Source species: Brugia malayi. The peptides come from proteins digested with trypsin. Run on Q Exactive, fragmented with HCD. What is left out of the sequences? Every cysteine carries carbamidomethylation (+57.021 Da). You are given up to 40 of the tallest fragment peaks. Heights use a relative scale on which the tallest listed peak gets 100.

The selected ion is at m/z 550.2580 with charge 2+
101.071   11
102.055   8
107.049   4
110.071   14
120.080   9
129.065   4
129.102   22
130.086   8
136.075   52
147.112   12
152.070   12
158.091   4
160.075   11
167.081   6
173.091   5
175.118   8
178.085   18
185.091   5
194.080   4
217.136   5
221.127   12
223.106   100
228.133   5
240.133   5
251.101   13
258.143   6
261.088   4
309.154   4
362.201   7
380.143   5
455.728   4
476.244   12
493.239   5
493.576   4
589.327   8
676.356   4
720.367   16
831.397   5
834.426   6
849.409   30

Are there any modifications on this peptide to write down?
No modifications to list.

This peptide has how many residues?
9 residues long.

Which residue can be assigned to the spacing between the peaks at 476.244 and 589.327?
Spacing 113.083 -> leucine or isoleucine (L/I), residue mass 113.084.

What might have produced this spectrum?
1. SYEMLNSQK (0.99)

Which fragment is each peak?
101.07 Imm-Q | 102.06 Imm-E | 129.10 y1-H2O | 130.09 y1-NH3 | 136.08 Imm-Y | 147.11 y1 | 223.11 a2 | 228.13 internal LN | 251.10 b2 | 258.14 y2-NH3 | 261.09 internal EM | 362.20 y3 | 380.14 b3 | 476.24 y4 | 589.33 y5 | 720.37 y6 | 831.40 y7-H2O | 849.41 y7